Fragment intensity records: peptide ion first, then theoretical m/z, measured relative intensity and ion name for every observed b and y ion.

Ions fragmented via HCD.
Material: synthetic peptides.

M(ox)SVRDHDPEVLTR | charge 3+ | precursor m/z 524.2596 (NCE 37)
175.119 19 y1
235.075 3 b2
276.167 8 y2
303.139 3 b5++
334.143 1 b3
357.711 24 y6++
371.669 9 b6++
389.251 23 y3
429.182 25 b7++
477.709 2 b8++
483.754 1 y8++
488.319 52 y4
490.244 2 b4
541.267 8 y9++
542.230 3 b9++
591.764 1 b10++
605.271 10 b5
617.362 36 y5
619.318 2 y10++
668.852 3 y11++
712.368 7 y12++
714.414 100 y6
742.330 5 b6
829.441 6 y7
857.357 12 b7
966.500 1 y8

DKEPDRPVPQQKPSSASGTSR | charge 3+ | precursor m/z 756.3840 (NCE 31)
244.129 9 b2
373.172 15 b3
425.207 7 y9++
489.254 6 y10++
581.796 4 b10++
645.826 9 b11++
665.321 3 y7
665.839 11 y13++
709.873 29 b12++
741.353 3 b6
752.353 7 y8
758.399 3 b13++
841.950 8 y16++
849.406 100 y9
937.474 20 b8
947.990 32 y18++
977.501 8 y10
1003.500 4 b19++
1012.511 12 y19++
1162.585 5 b10
1290.644 5 b11
1418.739 4 b12

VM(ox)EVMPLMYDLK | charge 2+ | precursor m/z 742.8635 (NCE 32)
147.113 7 y1
247.111 49 b2
260.197 17 y2
375.224 12 y3
376.154 77 b3
440.236 2 y7++
475.222 25 b4
505.756 1 y8++
538.287 20 y4
606.263 4 b5
669.328 17 y5
693.329 2 y11++
782.412 4 y6
816.399 3 b7
879.464 100 y7
1010.505 62 y8
1109.573 23 y9
1238.616 42 y10

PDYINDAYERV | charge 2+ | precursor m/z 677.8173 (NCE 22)
213.087 76 b2
274.187 17 y2
376.150 95 b3
403.230 18 y3
489.234 45 b4
490.246 8 y8++
566.293 33 y4
571.777 11 y9++
603.277 17 b5
619.278 47 b10++
629.291 2 y10++
637.330 47 y5
718.304 26 b6
752.357 34 y6
789.341 7 b7
866.400 100 y7
952.405 3 b8
979.484 37 y8
1081.447 4 b9
1142.548 42 y9
1257.575 16 y10

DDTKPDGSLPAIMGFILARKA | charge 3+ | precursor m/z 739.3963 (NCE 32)
218.150 9 y2
231.061 8 b2
332.109 4 b3
336.232 4 y6++
374.251 33 y3
409.766 6 y7++
438.277 11 y8++
445.288 21 y4
465.214 4 b9++
503.797 19 y9++
513.741 18 b10++
549.259 14 b11++
558.372 47 y5
560.339 9 y10++
605.801 6 b12++
644.384 24 y12++
671.321 6 b13++
671.456 30 y6
772.953 7 y15++
816.337 11 b8
818.525 22 y7
830.466 6 y16++
875.546 100 y8
878.993 60 y17++
929.421 39 b9
943.040 5 y18++
1006.587 58 y9
1097.511 39 b11
1119.671 8 y10
1190.708 8 y11
1210.595 13 b12
1287.761 24 y12

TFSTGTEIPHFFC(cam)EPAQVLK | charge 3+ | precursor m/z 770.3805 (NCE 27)
147.113 10 y1
244.166 4 y4++
249.123 42 b2
260.197 7 y2
336.155 11 b3
359.265 5 y3
655.414 7 y6
736.871 42 y12++
793.413 13 y13++
857.935 11 y14++
908.459 19 y15++
936.969 36 y16++
944.487 9 y8
987.493 29 y17++
1031.009 100 y18++
1091.555 11 y9
1238.624 6 y10
1472.735 18 y12